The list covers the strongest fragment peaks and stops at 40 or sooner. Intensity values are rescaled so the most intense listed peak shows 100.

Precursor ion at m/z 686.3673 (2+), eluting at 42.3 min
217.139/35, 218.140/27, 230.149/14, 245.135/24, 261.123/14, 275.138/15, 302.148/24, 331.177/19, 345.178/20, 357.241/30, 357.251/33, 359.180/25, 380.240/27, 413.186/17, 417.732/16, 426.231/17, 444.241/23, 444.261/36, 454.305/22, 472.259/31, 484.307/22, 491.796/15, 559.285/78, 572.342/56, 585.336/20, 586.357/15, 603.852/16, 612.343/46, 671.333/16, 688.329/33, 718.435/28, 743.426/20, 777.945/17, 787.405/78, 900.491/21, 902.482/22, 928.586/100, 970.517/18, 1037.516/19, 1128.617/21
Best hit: MLGGLIVEPEWK, probability 99%
Mods: none | Monoisotopic mass: 1370.7268 Da | Error: -4.9 ppm | Backbone bonds with an ion: 7 of 11 | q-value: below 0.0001 | Measured neutral mass: 1370.720 Da
Peaks accounted for: 559.285: y4 | 688.329: y5 | 787.405: y6 | 900.491: y7 | 245.135: b2 | 302.148: b3 | 359.180: b4 | 472.259: b5 | 585.336: b6 | 612.343: y11-NH3++ | 217.139: a2 | 444.261: a5

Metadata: Sampled organism(s): Caulobacter vibrioides NA1000. The study examines how Caulobacter vibrioides delivers copper to its aa3-type and cbb3-type cytochrome c oxidases, including the roles of the FixI ATPase, the PccA chaperone, CtaG and the outer membrane receptor TccA. Label-free proteomics compared whole-cell proteomes of wild type and Cu-trafficking or oxidase mutants, and of cells grown aerobically or microaerobically in PYE medium. The sample: strain: NA1000; material: whole cells. Protease for the digest: trypsin. Mass spectrometer used: timsTOF Pro.